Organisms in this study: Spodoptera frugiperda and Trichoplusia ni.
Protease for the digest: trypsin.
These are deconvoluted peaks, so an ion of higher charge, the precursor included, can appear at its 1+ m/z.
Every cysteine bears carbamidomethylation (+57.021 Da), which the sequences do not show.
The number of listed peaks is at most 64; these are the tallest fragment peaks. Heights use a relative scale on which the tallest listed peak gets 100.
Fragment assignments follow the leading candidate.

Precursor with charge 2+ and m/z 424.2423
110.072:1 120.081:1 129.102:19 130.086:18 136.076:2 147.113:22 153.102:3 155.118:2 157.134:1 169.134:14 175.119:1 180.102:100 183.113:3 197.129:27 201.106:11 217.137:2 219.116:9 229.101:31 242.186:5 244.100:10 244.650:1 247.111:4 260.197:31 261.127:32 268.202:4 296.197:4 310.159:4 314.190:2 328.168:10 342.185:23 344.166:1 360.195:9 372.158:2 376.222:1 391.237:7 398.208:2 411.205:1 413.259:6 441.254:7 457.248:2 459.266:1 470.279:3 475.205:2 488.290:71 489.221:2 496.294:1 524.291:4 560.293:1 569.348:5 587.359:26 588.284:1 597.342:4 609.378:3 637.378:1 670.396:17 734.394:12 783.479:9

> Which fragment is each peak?
y1 +K = 147.113; y2 +L = 260.197; y3 +M = 391.237; y4 +P = 488.290; y4^2 = 244.650; y5 +V = 587.359; y6 +M(ox) = 734.394; b2 +LM(ox) = 261.127; b3 +V = 360.195; b4 +P = 457.248; b5 +M = 588.284; y1-H2O = 129.102; y1-NH3 = 130.086; y2-H2O = 242.186; y4-H2O = 470.279; y6-CH4SO = 670.396; b2-CH4SO = 197.129; b3-CH4SO = 296.197; b3-H2O = 342.185; b5-CH4SO = 524.291; b6-CH4SO = 637.378; a5 = 560.293; PM-CO internal = 201.106; M(ox)V-CO internal = 219.116; PM internal = 229.101; M(ox)V internal = 247.111; VPM internal = 328.168; M(ox)VP internal = 344.166; VPML internal = 441.254; M(ox)VPM internal = 475.205

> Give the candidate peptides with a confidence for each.
LM(ox)VPMLK, very strong, 99%